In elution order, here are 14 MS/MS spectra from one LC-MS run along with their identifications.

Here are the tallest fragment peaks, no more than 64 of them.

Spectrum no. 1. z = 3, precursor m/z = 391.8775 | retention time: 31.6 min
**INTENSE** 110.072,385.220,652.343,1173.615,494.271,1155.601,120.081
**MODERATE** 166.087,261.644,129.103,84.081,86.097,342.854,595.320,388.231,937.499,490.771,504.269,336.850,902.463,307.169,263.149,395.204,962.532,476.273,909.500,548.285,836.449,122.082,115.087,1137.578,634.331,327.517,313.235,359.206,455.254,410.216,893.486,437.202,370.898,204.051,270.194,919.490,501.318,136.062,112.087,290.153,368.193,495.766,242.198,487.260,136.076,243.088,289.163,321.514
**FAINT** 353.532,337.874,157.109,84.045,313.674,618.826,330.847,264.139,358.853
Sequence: RLDHGTRTAF (0.99)
Theoretical neutral mass: 1172.6051 Da; Organism: Homo sapiens; Residues the ladder does not order: R1-L2
Labelled peaks:
* 166.087 = y1
* 494.271 = y4
* 595.320 = y5
* 652.343 = y6
* 395.204 = y7^2
* 270.194 = b2
* 385.220 = b3
* 261.644 = b4^2
* 290.153 = b5^2
* 836.449 = b7
* 937.499 = b8
* 289.163 = y5-H2O^2
* 634.331 = y6-H2O
* 368.193 = b3-NH3
* 504.269 = b4-H2O
* 410.216 = b7-NH3^2
* 919.490 = b8-H2O
* 495.766 = b9-H2O^2
* 242.198 = a2
* 909.500 = a8
* 1173.615 = precursor
* 359.206 = TRT internal
* 86.097 = immonium L/I
* 110.072 = immonium H
* 112.087 = immonium R-NH3
* 120.081 = immonium F

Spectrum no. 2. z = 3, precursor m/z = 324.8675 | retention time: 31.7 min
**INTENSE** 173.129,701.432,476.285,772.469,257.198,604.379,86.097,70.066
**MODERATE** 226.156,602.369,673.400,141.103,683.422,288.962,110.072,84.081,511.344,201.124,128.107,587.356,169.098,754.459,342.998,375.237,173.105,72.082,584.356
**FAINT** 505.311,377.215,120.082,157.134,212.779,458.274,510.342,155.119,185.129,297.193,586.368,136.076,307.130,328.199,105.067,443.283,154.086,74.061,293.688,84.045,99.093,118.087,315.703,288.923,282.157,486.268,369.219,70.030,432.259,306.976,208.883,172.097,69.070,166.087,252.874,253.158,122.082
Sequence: SIAPKTTRV (0.99)
Theoretical neutral mass: 971.5764 Da; Organism: Homo sapiens; Residues the ladder does not order: T7-R8
Labelled peaks:
* 118.087 = y1
* 375.237 = y3
* 476.285 = y4
* 604.379 = y5
* 701.432 = y6
* 772.469 = y7
* 443.283 = y8^2
* 201.124 = b2
* 369.219 = b4
* 458.274 = y4-H2O
* 586.368 = y5-H2O
* 587.356 = y5-NH3
* 293.688 = y5-H2O^2
* 683.422 = y6-H2O
* 754.459 = y7-H2O
* 173.129 = a2
* 141.103 = AP-CO internal
* 157.134 = IA-CO internal
* 169.098 = AP internal
* 185.129 = IA internal
* 226.156 = PK internal
* 297.193 = APK internal
* 584.356 = PKTTR internal
* 70.066 = immonium P
* 72.082 = immonium V
* 74.061 = immonium T
* 84.081 = immonium K-NH3
* 86.097 = immonium L/I

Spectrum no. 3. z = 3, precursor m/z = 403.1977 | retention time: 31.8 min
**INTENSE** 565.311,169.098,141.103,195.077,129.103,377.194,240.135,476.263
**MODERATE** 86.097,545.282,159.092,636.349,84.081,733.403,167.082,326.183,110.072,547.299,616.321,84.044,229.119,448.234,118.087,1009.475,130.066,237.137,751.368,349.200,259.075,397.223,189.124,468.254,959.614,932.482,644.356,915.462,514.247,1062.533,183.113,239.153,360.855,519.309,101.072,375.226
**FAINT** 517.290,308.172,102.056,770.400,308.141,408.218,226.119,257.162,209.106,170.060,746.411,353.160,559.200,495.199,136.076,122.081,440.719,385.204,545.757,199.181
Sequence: QM[Oxidation]WDKQKEV (0.90)
Theoretical neutral mass: 1206.5703 Da; Organism: Homo sapiens; Residues the ladder does not order: Q1-M2, D4-K5, K7-E8
Labelled peaks:
* 118.087 = y1
* 375.226 = y3
* 746.411 = y6
* 932.482 = y7
* 353.160 = b5^2
* 545.757 = b8^2
* 229.119 = y2-H2O
* 915.462 = y7-NH3
* 259.075 = b2-NH3
* 559.200 = b4-H2O
* 101.072 = a1
* 84.044 = immonium E-H2O
* 84.081 = immonium K-NH3
* 102.056 = immonium E
* 159.092 = immonium W

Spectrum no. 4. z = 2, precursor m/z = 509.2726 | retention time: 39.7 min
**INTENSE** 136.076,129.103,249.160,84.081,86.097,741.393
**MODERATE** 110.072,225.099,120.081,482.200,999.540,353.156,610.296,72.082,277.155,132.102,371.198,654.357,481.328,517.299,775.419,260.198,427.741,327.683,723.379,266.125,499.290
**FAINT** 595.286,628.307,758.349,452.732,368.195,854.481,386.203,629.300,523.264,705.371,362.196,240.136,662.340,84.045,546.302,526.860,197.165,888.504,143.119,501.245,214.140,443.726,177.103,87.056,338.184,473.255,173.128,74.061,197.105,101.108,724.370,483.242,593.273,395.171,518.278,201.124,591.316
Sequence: YLSHQEKL (0.99)
Theoretical neutral mass: 1016.5291 Da; Organism: Homo sapiens; Residues the ladder does not order: none
Labelled peaks:
* 132.102 = y1
* 260.198 = y2
* 517.299 = y4
* 654.357 = y5
* 327.683 = y5^2
* 741.393 = y6
* 371.198 = y6^2
* 854.481 = y7
* 427.741 = y7^2
* 277.155 = b2
* 501.245 = b4
* 629.300 = b5
* 758.349 = b6
* 443.726 = b7^2
* 499.290 = y4-H2O
* 723.379 = y6-H2O
* 724.370 = y6-NH3
* 362.196 = y6-H2O^2
* 249.160 = a2
* 473.255 = a4
* 173.128 = LS-CO internal
* 197.105 = SH-CO internal
* 201.124 = LS internal
* 225.099 = SH internal
* 266.125 = HQ internal
* 338.184 = LSH internal
* 353.156 = SHQ internal
* 368.195 = QEK-H2O internal
* 386.203 = QEK internal
* 395.171 = HQE internal
* 482.200 = SHQE internal
* 523.264 = HQEK internal
* 84.045 = immonium E-H2O
* 84.081 = immonium K-NH3
* 86.097 = immonium L/I
* 101.108 = immonium K
* 110.072 = immonium H
* 136.076 = immonium Y

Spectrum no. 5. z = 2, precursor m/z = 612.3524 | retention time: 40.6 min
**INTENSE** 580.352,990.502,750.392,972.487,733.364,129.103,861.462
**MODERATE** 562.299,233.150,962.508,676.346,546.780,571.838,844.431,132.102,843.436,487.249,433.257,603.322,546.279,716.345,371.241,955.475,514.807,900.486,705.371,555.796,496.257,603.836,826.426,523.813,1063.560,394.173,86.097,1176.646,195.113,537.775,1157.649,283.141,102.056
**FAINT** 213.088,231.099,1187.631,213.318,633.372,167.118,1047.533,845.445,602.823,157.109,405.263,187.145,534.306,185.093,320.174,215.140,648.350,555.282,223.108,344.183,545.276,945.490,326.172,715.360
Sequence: RYLEVM[Oxidation]RKL (0.90)
Theoretical neutral mass: 1222.6856 Da; Organism: Homo sapiens; Residues the ladder does not order: V5-K8
Labelled peaks:
* 132.102 = y1
* 534.306 = y8^2
* 320.174 = b2
* 433.257 = b3
* 562.299 = b4
* 545.276 = b4-NH3
* 405.263 = a3
* 580.352 = precursor-CH4SO^2
* 603.836 = precursor-NH3^2
* 86.097 = immonium L/I
* 102.056 = immonium E

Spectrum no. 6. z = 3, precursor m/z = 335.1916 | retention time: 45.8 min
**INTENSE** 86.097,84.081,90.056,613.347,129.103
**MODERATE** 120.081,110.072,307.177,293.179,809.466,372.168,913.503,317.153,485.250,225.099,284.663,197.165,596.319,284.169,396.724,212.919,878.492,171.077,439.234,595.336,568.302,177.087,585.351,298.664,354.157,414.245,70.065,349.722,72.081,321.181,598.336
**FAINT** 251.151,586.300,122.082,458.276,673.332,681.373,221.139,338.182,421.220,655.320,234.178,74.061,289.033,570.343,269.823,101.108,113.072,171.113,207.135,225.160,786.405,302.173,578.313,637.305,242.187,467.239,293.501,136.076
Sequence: KLFSHITSA (0.99)
Theoretical neutral mass: 1002.5498 Da; Organism: Homo sapiens; Residues the ladder does not order: K1-L2, F3-H5, I6-T7
Labelled peaks:
* 90.056 = y1
* 177.087 = y2
* 242.187 = b2
* 613.347 = b5
* 307.177 = b5^2
* 414.245 = b7^2
* 225.160 = b2-NH3
* 458.276 = b4-H2O
* 595.336 = b5-H2O
* 596.319 = b5-NH3
* 298.664 = b5-NH3^2
* 809.466 = b7-H2O
* 101.108 = a1
* 585.351 = a5
* 225.099 = SH internal
* 251.151 = HI internal
* 302.173 = ITS internal
* 338.182 = SHI internal
* 354.157 = FSH-H2O internal
* 372.168 = FSH internal
* 439.234 = SHIT internal
* 485.250 = LFSH internal
* 74.061 = immonium T
* 84.081 = immonium K-NH3
* 86.097 = immonium L/I
* 110.072 = immonium H
* 120.081 = immonium F

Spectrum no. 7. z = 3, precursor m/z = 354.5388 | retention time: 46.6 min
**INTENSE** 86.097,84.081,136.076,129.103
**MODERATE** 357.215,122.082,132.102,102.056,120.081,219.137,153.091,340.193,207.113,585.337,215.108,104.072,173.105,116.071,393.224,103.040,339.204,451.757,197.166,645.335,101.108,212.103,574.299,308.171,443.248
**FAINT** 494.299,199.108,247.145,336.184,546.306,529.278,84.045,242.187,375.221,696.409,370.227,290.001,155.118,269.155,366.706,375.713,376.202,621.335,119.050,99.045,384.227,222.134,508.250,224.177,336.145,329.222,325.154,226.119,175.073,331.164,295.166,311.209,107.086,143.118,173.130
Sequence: KLDPNKAYI (0.99)
Theoretical neutral mass: 1060.5917 Da; Residues the ladder does not order: K1-L2, P4-N5
Labelled peaks:
* 132.102 = y1
* 295.166 = y2
* 494.299 = y4
* 242.187 = b2
* 357.215 = b3
* 696.409 = b6
* 384.227 = b7^2
* 224.177 = b2-H2O
* 339.204 = b3-H2O
* 375.221 = b7-H2O^2
* 375.713 = b7-NH3^2
* 101.108 = a1
* 329.222 = a3
* 574.299 = PNKAY internal
* 84.081 = immonium K-NH3
* 86.097 = immonium L/I
* 136.076 = immonium Y

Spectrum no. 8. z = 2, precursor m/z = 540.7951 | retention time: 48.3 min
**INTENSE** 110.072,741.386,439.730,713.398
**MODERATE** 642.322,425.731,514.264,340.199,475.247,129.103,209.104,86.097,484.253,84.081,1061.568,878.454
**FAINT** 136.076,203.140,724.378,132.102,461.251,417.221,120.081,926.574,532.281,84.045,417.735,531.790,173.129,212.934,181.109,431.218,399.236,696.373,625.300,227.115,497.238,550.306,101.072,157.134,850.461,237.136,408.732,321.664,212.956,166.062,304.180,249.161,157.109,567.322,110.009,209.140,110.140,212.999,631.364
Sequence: RLEDQVHAL (0.99)
Theoretical neutral mass: 1079.5724 Da; Organism: Homo sapiens; Residues the ladder does not order: R1-E3
Labelled peaks:
* 132.102 = y1
* 203.140 = y2
* 340.199 = y3
* 567.322 = y5
* 399.236 = b3
* 514.264 = b4
* 642.322 = b5
* 321.664 = b5^2
* 741.386 = b6
* 878.454 = b7
* 439.730 = b7^2
* 475.247 = b8^2
* 550.306 = y5-NH3
* 497.238 = b4-NH3
* 625.300 = b5-NH3
* 431.218 = b7-NH3^2
* 713.398 = a6
* 850.461 = a7
* 531.790 = precursor-H2O^2
* 532.281 = precursor-NH3^2
* 181.109 = HA-CO internal
* 209.104 = HA internal
* 209.140 = VH-CO internal
* 237.136 = VH internal
* 84.045 = immonium E-H2O
* 86.097 = immonium L/I
* 101.072 = immonium Q
* 110.072 = immonium H

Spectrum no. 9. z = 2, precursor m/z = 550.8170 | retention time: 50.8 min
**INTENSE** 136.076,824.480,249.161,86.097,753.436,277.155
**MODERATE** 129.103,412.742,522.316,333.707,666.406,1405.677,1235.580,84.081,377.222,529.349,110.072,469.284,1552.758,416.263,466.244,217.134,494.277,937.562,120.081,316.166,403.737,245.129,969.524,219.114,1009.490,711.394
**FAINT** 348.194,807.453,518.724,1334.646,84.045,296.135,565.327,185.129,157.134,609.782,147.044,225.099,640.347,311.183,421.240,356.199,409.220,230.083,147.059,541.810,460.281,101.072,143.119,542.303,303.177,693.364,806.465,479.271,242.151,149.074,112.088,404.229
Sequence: YLASHLRQL (0.99)
Theoretical neutral mass: 1099.6138 Da; Organism: Homo sapiens; Residues the ladder does not order: none
Labelled peaks:
* 416.263 = y3
* 529.349 = y4
* 666.406 = y5
* 333.707 = y5^2
* 753.436 = y6
* 377.222 = y6^2
* 824.480 = y7
* 412.742 = y7^2
* 937.562 = y8
* 469.284 = y8^2
* 277.155 = b2
* 348.194 = b3
* 421.240 = b7^2
* 969.524 = b8
* 242.151 = y2-H2O
* 806.465 = y7-H2O
* 807.453 = y7-NH3
* 403.737 = y7-H2O^2
* 404.229 = y7-NH3^2
* 460.281 = y8-H2O^2
* 249.161 = a2
* 541.810 = precursor-H2O^2
* 542.303 = precursor-NH3^2
* 157.134 = LA-CO internal
* 185.129 = LA internal
* 225.099 = SH internal
* 296.135 = ASH internal
* 409.220 = LASH internal
* 84.045 = immonium Q-NH3
* 86.097 = immonium L/I
* 101.072 = immonium Q
* 110.072 = immonium H
* 112.088 = immonium R-NH3
* 136.076 = immonium Y

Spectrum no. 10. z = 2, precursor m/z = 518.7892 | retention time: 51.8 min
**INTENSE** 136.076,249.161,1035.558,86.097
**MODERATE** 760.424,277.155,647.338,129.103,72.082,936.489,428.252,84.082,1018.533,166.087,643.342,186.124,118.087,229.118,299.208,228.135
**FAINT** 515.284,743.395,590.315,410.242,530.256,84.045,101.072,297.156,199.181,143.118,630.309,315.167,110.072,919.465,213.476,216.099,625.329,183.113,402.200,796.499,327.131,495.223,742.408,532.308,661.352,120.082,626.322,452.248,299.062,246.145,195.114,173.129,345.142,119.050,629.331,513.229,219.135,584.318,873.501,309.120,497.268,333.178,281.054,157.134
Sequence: YLIGKESQV (0.99)
Theoretical neutral mass: 1035.5601 Da; Organism: Homo sapiens; Residues the ladder does not order: K5-E6
Labelled peaks:
* 118.087 = y1
* 246.145 = y2
* 333.178 = y3
* 590.315 = y5
* 647.338 = y6
* 760.424 = y7
* 873.501 = y8
* 277.155 = b2
* 228.135 = y2-H2O
* 229.118 = y2-NH3
* 315.167 = y3-H2O
* 629.331 = y6-H2O
* 630.309 = y6-NH3
* 742.408 = y7-H2O
* 743.395 = y7-NH3
* 428.252 = y8-H2O^2
* 249.161 = a2
* 186.124 = GK internal
* 216.099 = SQ internal
* 299.208 = IGK internal
* 327.131 = ESQ-H2O internal
* 345.142 = ESQ internal
* 402.200 = GKES internal
* 72.082 = immonium V
* 84.045 = immonium E-H2O
* 84.082 = immonium K-NH3
* 86.097 = immonium L/I
* 101.072 = immonium Q
* 136.076 = immonium Y

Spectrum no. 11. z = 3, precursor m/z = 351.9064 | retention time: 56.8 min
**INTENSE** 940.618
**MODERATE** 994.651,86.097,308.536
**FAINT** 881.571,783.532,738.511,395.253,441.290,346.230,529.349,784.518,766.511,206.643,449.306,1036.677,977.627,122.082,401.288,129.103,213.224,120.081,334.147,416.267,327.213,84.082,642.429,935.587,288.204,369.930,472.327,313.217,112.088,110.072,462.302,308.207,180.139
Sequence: RVRLGALRL (0.99)
Theoretical neutral mass: 1052.6931 Da; Organism: Homo sapiens; Residues the ladder does not order: V2-R3, R8-L9
Labelled peaks:
* 288.204 = y2
* 401.288 = y3
* 472.327 = y4
* 529.349 = y5
* 642.429 = y6
* 449.306 = y8^2
* 206.643 = b3^2
* 327.213 = b6^2
* 766.511 = b7
* 395.253 = b3-NH3
* 738.511 = a7
* 346.230 = precursor-NH3^3
* 86.097 = immonium L/I
* 112.088 = immonium R-NH3

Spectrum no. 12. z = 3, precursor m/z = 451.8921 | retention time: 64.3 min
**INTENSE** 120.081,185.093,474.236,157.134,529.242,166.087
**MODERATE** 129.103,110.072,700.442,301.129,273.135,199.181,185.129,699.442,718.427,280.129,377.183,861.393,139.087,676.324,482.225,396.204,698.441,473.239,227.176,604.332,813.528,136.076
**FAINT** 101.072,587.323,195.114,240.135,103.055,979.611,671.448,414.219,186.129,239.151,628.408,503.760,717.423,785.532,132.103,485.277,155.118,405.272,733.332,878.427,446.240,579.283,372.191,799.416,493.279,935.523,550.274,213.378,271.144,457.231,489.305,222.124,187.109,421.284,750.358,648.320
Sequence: HYLDFGQKQAF (0.99)
Theoretical neutral mass: 1352.6513 Da; Organism: Homo sapiens; Residues the ladder does not order: H1-Y2, F5-G6, K8-A10
Labelled peaks:
* 166.087 = y1
* 493.279 = y4
* 301.129 = b2
* 414.219 = b3
* 529.242 = b4
* 733.332 = b6
* 861.393 = b7
* 396.204 = b3-H2O
* 550.274 = b9-H2O^2
* 273.135 = a2
* 101.072 = immonium Q
* 110.072 = immonium H
* 120.081 = immonium F
* 136.076 = immonium Y

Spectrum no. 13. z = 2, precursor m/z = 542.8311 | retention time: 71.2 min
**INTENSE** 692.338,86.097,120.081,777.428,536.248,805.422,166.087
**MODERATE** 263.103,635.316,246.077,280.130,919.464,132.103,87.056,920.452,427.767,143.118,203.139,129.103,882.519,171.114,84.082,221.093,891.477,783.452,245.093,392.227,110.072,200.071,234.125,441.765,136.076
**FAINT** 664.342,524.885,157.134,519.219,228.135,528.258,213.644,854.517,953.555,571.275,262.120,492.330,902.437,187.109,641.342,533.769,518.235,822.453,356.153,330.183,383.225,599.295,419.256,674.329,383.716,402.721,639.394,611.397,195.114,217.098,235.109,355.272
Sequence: KLIHFSGVAL (0.99)
Theoretical neutral mass: 1083.6441 Da; Organism: Homo sapiens; Residues the ladder does not order: K1-I3, S6-G7
Labelled peaks:
* 132.103 = y1
* 203.139 = y2
* 355.272 = b3
* 492.330 = b4
* 639.394 = b5
* 783.452 = b7
* 392.227 = b7^2
* 882.519 = b8
* 441.765 = b8^2
* 953.555 = b9
* 383.225 = b7-H2O^2
* 383.716 = b7-NH3^2
* 228.135 = GVA internal
* 84.082 = immonium K-NH3
* 86.097 = immonium L/I
* 110.072 = immonium H
* 120.081 = immonium F

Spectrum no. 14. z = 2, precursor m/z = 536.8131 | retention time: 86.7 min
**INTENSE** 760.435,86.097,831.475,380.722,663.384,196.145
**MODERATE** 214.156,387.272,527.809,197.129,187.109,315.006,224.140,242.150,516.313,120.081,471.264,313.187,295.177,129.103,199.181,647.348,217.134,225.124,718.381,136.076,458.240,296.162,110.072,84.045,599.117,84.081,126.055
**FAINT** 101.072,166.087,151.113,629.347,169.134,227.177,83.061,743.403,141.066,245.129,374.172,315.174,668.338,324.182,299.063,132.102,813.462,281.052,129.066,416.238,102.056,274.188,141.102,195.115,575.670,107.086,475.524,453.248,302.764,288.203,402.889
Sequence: QLAPFEVRL (0.99)
Theoretical neutral mass: 1071.6077 Da; Organism: Homo sapiens; Residues the ladder does not order: Q1-L2
Labelled peaks:
* 132.102 = y1
* 288.203 = y2
* 387.272 = y3
* 516.313 = y4
* 663.384 = y5
* 760.435 = y6
* 380.722 = y6^2
* 831.475 = y7
* 416.238 = y7^2
* 242.150 = b2
* 313.187 = b3
* 471.264 = b8^2
* 743.403 = y6-NH3
* 813.462 = y7-H2O
* 224.140 = b2-H2O
* 225.124 = b2-NH3
* 295.177 = b3-H2O
* 296.162 = b3-NH3
* 668.338 = b6-H2O
* 101.072 = a1
* 214.156 = a2
* 527.809 = precursor-H2O^2
* 217.134 = PF-CO internal
* 245.129 = PF internal
* 374.172 = PFE internal
* 84.045 = immonium E-H2O
* 86.097 = immonium L/I
* 102.056 = immonium E
* 120.081 = immonium F

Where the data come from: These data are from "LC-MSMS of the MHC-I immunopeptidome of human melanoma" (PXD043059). Sample: Homo sapiens. Sample conditions: extract: MHC class I immunoprecipitated peptides. Protease digestion: not performed. The instrument was orbitrap.